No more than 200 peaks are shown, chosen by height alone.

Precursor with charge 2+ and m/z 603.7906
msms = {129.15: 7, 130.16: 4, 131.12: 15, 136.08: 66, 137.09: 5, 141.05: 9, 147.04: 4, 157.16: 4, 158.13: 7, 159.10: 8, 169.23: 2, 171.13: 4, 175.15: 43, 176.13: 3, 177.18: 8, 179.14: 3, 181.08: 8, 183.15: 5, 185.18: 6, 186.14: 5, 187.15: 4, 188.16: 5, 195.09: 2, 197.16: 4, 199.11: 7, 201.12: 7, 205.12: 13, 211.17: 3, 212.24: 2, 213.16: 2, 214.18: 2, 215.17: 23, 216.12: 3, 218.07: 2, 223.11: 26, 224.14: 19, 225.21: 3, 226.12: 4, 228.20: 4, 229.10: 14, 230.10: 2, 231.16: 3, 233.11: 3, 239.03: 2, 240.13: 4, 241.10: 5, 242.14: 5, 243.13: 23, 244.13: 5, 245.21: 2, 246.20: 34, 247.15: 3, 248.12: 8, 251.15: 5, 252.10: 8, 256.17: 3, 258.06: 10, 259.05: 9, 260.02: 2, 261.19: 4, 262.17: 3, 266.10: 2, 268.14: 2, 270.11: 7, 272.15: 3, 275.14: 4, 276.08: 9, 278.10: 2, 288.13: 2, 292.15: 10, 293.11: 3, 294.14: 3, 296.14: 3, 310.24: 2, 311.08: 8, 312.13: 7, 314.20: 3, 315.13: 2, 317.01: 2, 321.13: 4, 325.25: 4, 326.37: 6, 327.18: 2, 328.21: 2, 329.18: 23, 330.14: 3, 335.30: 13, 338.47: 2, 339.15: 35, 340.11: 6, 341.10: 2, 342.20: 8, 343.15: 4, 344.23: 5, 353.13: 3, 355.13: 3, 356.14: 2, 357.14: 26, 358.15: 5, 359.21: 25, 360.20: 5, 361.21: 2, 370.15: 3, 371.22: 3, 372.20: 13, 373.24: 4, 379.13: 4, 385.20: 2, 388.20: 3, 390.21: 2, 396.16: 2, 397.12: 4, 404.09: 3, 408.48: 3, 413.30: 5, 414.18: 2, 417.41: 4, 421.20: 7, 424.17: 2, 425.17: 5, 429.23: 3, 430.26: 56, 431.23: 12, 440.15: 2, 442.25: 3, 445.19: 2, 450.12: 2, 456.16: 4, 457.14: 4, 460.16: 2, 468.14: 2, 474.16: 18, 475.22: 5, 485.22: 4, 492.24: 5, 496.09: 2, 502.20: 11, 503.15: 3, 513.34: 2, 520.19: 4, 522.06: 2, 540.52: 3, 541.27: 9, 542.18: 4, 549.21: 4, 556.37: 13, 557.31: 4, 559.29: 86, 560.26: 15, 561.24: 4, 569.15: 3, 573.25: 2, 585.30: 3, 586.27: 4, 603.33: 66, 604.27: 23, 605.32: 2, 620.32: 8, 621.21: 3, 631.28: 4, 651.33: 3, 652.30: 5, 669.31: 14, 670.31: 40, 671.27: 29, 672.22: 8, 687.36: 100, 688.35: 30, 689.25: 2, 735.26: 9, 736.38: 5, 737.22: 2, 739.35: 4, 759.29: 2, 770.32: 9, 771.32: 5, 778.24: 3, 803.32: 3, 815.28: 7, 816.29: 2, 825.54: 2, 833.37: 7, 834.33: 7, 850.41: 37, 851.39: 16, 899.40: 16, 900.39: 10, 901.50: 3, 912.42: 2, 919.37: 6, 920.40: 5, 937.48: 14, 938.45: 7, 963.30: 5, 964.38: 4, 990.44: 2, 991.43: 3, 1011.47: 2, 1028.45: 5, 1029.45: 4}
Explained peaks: {"175.15": "y1 +R", "246.20": "y2 +A", "359.21": "y3 +L", "430.26": "y4 +A", "559.29": "y5 +E", "687.36": "y6 +Q", "850.41": "y7 +Y", "937.48": "y8 +S", "199.11": "b2 +[Dehydrated]-ES", "270.11": "b3 +A", "357.14": "b4 +S", "520.19": "b5 +Y", "229.10": "y2-NH3", "342.20": "y3-NH3", "541.27": "y5-H2O", "669.31": "y6-H2O", "670.31": "y6-NH3", "990.44": "y9-H2O", "181.08": "b2-H2O", "252.10": "b3-H2O", "339.15": "b4-H2O", "502.20": "b5-H2O", "759.29": "b7-H2O", "329.18": "a4", "136.08": "imm. Y", "358.15": "b4 isotope", "360.20": "y3 isotope", "431.23": "y4 isotope", "503.15": "b5-H2O isotope", "560.26": "y5 isotope", "688.35": "y6 isotope", "851.39": "y7 isotope", "938.45": "y8 isotope"}
Sequence: [Dehydrated]-ESASYQEALAR
Confidence: 0.99
Modifications: dehydration on the N-terminus | Precursor mass error: -0.8 ppm | Share of listed intensity explained: 46% | Bonds covered: 9 of 10 | Order taken from the database: E1-S2

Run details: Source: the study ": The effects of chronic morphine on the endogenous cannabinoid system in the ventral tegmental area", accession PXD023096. Organism: Rattus norvegicus. The sample: strain: Sprague Dawley; material: ventral tegmental area tissue; extract: RIPA lysate, SDS-PAGE in-gel trypsin digest. Spectra were acquired on Orbitrap Fusion Lumos. The fragment scans are low resolution (about ±0.5 m/z).